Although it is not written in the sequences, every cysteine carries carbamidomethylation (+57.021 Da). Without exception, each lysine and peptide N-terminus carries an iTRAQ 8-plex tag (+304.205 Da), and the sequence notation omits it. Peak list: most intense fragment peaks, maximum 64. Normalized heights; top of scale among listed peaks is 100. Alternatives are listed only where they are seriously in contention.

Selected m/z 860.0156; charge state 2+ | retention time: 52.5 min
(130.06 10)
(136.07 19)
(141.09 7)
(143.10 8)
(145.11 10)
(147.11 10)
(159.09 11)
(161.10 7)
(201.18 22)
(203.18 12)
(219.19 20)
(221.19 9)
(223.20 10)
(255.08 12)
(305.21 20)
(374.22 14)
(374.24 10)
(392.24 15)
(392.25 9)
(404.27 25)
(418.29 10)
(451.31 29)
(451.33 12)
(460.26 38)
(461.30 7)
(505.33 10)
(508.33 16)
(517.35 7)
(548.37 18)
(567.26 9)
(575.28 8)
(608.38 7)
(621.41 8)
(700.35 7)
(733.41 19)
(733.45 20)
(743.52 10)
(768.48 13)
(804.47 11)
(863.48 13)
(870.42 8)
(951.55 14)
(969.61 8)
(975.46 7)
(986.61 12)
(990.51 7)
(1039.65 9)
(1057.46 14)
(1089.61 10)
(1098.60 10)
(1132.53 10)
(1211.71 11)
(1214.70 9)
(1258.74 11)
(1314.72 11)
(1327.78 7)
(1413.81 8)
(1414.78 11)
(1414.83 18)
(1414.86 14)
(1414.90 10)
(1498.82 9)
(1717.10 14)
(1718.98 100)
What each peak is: 451.31 is y1, 508.33 is y2, 621.41 is y3, 768.48 is y4, 986.61 is y6, 1214.70 is y8, 1327.78 is y9, 392.24 is b1, 505.33 is b2, 733.45 is b4, 804.47 is b5, 951.55 is b6, 1098.60 is b7, 1211.71 is b8, 305.21 is whole tag
Putative peptide: SILDAFFLGK, probability 99%
Chemical formula: C68[13C]14H131N17[15N]2O20
Backbone bonds with an ion: 8 of 9
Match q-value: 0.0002
Observed mass: 1718.017 Da
Order not shown by the fragments: L3-D4

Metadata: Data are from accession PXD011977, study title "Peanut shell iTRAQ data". organism=Arachis hypogaea. Recorded for this sample: run type: fraction series; material: shell; extract: high-pH reversed-phase peptide fraction; itraq channels: mixed treatment conditions. Cleavage enzyme: trypsin. Mass spectrometer: TripleTOF 5600.